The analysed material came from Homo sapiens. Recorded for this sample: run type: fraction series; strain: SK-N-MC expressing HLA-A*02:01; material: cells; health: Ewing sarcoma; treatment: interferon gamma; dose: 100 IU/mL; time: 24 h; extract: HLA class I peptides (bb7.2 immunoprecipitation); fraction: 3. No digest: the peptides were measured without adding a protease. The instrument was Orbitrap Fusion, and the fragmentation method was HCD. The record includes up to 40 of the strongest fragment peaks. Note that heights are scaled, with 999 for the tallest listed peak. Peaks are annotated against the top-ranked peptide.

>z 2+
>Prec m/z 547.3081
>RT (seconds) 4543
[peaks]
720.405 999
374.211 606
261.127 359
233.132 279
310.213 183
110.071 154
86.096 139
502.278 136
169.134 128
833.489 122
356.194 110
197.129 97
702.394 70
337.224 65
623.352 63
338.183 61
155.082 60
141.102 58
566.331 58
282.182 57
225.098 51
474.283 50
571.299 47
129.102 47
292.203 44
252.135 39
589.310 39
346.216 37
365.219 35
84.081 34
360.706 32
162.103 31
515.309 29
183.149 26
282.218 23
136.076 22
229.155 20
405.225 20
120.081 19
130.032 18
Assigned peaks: 356.194 (y3 +HSL), 566.331 (y5 +PL), 623.352 (y6 +G), 720.405 (y7 +P), 360.706 (y7 2+), 833.489 (y8 +L), 261.127 (b2 +M(ox)L), 374.211 (b3 +L), 338.183 (y3-H2O), 702.394 (y7-H2O), 197.129 (b2-CH4SO), 310.213 (b3-CH4SO), 233.132 (a2), 346.216 (a3), 515.309 (p-CH4SO 2+), 155.082 (internal PG), 225.098 (internal HS), 252.135 (internal PGP), 365.219 (internal LPGP), 405.225 (internal GPLH), 502.278 (internal PGPLH), 589.310 (internal PGPLHS), 86.096 (immonium L/I), 110.071 (immonium H)
Likeliest peptide: M(ox)LLPGPLHSL, 99%
Modifications: oxidation on M1
Monoisotopic mass: 1092.6002 Da
Bond coverage: 5 of 9
Source protein: Nesprin-2 (SYNE2, Q8WXH0)
Taxon: Homo sapiens
Neutral mass: 1092.602 Da
Residues whose order the peaks leave open: M1-L2, P6-L7, H8-L10